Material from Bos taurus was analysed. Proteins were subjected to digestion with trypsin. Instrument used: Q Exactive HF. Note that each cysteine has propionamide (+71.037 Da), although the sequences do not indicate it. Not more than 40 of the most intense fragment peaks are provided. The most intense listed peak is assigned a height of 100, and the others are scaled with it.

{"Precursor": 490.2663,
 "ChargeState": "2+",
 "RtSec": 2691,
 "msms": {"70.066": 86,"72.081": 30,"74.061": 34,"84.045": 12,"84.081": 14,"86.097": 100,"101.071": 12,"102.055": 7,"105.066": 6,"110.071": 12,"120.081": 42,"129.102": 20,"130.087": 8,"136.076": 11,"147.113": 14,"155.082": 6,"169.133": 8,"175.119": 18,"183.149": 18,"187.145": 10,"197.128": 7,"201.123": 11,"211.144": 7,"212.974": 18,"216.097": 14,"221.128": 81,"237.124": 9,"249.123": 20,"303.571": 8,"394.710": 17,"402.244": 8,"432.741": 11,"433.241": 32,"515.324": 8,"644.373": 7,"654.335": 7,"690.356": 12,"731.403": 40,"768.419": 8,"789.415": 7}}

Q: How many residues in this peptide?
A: It contains 8 residues.

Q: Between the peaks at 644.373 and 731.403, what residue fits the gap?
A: Observed 87.030, residue mass 87.032, matched to serine (S).

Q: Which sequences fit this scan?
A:
1. TFSEILNR (0.99)

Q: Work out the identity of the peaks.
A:
86.097	imm. L/I
221.128	a2
120.081	imm. F
731.403	y6
74.061	a1
249.123	b2
175.119	y1
84.045	imm. E-H2O
515.324	y4
402.244	y3
644.373	y5
102.055	imm. E